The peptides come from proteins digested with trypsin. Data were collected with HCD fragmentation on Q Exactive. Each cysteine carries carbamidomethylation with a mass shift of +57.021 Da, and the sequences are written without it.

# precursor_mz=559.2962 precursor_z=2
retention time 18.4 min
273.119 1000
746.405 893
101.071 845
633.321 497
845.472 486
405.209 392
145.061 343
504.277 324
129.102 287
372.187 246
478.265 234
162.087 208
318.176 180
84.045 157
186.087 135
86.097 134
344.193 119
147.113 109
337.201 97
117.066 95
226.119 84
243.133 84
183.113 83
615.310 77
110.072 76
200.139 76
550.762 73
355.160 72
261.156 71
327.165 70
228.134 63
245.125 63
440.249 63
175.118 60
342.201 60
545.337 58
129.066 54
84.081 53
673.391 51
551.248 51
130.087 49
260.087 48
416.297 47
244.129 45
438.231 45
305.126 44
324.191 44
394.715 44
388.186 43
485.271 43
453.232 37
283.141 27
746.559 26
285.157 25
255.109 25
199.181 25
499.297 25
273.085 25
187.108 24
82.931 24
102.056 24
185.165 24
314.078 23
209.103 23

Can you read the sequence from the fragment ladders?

Precursor m/z 559.2962, charge 2+, neutral mass 1116.578 Da.

y series from the C-terminal end, starting value H2O + H+ (19.018):
y1 147.113: +128.095 = K
y2 261.156: +114.043 = N
y3 318.176: +57.020 = G
y4 405.209: +87.033 = S
y5 504.277: +99.068 = V
y6 633.321: +129.044 = E
y7 746.405: +113.084 = L/I
y8 845.472: +99.067 = V
Final y -> MH+: 272.11 = an unassigned stretch

b ions: N-terminus first, starting mass one proton (1.007):
b2 145.061: +144.054 = possibly G + S (order not shown)
b3 273.119: +128.058 = Q
b4 372.187: +99.068 = V
b5 485.271: +113.084 = L/I

These steps get as far as {144.054}QVLEVSGNK, leaving the gaps open. Mass does not tell L from I, so L stands for either.

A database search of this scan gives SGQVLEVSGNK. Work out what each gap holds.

144.054 Da is SG, whose residues add up to 144.053.
Calculated mass 1116.578 Da; observed 1116.578 Da.

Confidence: 99%
Peaks accounted for:
mz,ion
147.113,y1
261.156,y2
318.176,y3
405.209,y4
504.277,y5
633.321,y6
746.405,y7
845.472,y8
145.061,b2
273.119,b3
372.187,b4
485.271,b5
129.102,y1-H2O
130.087,y1-NH3
244.129,y2-NH3
388.186,y4-NH3
615.310,y6-H2O
478.265,y9-H2O 2+
255.109,b3-H2O
355.160,b4-NH3
117.066,a2
245.125,a3
344.193,a4
186.087,GQ internal
187.108,VS internal
200.139,QV-CO internal
228.134,QV internal
243.133,LE internal
285.157,GQV internal
324.191,VLE-H2O internal
342.201,VLE internal
84.045,imm(E-H2O)
84.081,imm(K-NH3)
86.097,imm(L/I)
101.071,imm(Q)
102.056,imm(E)